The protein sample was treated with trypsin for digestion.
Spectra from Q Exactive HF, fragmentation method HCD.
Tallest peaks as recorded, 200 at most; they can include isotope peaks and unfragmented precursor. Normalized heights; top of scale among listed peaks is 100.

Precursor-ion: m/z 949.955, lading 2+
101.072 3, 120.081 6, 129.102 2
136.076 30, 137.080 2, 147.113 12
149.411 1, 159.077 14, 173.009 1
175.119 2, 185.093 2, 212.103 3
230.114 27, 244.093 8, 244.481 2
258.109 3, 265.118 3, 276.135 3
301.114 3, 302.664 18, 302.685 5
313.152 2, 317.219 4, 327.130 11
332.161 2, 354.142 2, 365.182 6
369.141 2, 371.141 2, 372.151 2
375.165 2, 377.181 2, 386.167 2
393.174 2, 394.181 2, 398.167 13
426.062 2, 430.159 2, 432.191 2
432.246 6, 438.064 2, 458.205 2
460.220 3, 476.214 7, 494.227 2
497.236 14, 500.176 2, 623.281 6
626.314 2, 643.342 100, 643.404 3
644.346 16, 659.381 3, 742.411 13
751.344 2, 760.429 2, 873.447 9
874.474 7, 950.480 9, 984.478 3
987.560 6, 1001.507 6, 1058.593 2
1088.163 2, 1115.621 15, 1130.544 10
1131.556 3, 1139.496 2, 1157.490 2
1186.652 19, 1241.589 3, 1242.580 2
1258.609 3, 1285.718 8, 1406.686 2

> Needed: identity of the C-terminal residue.
Residue: lysine (K).

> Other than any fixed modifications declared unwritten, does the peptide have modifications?
Nope.

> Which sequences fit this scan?
1. TGAYTFQEQMVPNDAVK 0.99

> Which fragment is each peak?
101.07: imm(Q) | 120.08: imm(F) | 129.10: y1-H2O+ | 136.08: imm(Y) | 137.08: imm(Y) 13C | 147.11: y1+ | 159.08: b2+ | 212.10: b3-H2O+ | 230.11: b3+ | 258.11: internal-QE | 265.12: internal-YT | 276.14: internal-FQ | 301.11: internal-NDA | 317.22: y3+ | 327.13: internal-PND | 365.18: a4+ | 375.17: b4-H2O+ | 377.18: internal-TFQ | 386.17: internal-QEQ | 393.17: b4+ | 398.17: internal-PNDA | 432.25: y4+ | 476.21: b5-H2O+ | 494.23: b5+ | 497.24: internal-PNDAV | 623.28: b6-H2O+ | 626.31: y6-NH3+ | 643.34: y6+ | 644.35: y6+ 13C | 742.41: y7+ | 751.34: b7-H2O+ | 873.45: y8+ | 984.48: y9-NH3+ | 1001.51: y9+ | 1130.54: y10+ | 1131.56: y10+ 13C | 1139.50: b10-H2O+ | 1157.49: b10+ | 1241.59: y11-NH3+ | 1258.61: y11+

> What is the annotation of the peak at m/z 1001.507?
The identity of the m/z 1001.507 peak is y9+: the last 9 residues (QMVPNDAVK), charge 1+.

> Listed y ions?
y1, y3, y4, y6, y7, y8, y9, y10 and y11.